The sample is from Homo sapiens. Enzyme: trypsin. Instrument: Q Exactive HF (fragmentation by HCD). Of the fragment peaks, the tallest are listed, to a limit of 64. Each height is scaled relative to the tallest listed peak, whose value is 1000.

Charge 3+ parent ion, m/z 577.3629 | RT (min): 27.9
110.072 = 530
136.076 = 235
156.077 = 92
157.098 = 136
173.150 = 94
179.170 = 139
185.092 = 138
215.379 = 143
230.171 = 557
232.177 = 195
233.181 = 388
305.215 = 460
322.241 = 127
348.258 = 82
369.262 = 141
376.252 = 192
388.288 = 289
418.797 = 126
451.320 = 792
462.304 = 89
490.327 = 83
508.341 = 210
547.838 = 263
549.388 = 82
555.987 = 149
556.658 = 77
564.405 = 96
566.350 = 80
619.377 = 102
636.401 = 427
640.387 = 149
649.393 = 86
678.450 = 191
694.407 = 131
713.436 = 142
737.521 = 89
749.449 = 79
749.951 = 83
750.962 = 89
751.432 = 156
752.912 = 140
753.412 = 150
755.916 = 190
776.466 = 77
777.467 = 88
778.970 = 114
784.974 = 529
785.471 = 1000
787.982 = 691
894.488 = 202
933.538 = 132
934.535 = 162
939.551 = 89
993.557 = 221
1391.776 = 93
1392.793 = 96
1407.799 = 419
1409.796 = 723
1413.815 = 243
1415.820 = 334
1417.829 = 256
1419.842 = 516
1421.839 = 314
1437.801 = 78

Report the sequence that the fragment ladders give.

The uncharged mass of the precursor at m/z 577.3629 (3+) is 1729.067 Da.

Start at 19.018 (water plus a proton) and follow the y series from the C-terminus:
y1 451.320: +432.302 = K(+304.21)
y2 508.341: +57.021 = G
y3 636.401: +128.060 = Q
y4 751.432: +115.031 = D
y5 894.488: +143.056 = E(+14.02)
y6 993.557: +99.069 = V
Gap from the last y ion to MH+: 736.52 = K(+304.21) with the terminal +304.21

The peptide in the match is (tmtpro)-K(tmtpro)VE(me)DQGK(tmtpro), at 1729.056 Da by calculation.

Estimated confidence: very likely, 90%
Identified fragments: {"y1": 451.320, "cleaved tag": 305.215, "y3": 636.401, "b4++": 547.838, "y6": 993.557, "y2": 508.341, "y5": 894.488, "y4": 751.432, "b6++": 640.387, "b1++": 369.262, "b2++": 418.797, "y3-NH3": 619.377, "b1": 737.521, "b3++": 490.327}